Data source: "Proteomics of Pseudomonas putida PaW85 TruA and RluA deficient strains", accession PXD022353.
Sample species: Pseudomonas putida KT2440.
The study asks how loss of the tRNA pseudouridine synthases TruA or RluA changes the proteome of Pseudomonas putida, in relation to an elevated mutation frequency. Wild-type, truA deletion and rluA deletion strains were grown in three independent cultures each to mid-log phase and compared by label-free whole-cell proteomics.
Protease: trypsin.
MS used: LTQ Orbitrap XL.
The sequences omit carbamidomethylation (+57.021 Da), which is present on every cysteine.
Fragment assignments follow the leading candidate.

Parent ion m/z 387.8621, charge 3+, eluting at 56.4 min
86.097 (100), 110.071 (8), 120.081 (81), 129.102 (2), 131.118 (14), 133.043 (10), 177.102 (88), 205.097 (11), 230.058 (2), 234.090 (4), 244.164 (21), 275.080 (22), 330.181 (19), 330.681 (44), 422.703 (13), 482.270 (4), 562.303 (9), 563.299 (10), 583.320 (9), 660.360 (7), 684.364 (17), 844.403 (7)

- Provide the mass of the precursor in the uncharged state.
  The expression (m/z − 1.00728) × 3 evaluates to 1160.564 Da.

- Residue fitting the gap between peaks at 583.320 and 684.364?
  A difference of 101.044 is observed; it matches threonine (T), residue mass 101.048.

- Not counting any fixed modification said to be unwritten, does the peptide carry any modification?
  No, nothing to report.

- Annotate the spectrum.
  - immonium L/I, 86.097
- immonium H, 110.071
- immonium F, 120.081
- y1-H2O, 129.102
- immonium C(cam), 133.043
- a2, 177.102
- b2, 205.097
- y2, 244.164
- y7 2+, 422.703
- y4, 482.270
- y5, 583.320
- y6, 684.364
- y7, 844.403

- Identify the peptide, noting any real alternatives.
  {"GFICTTTHPK": "99%"}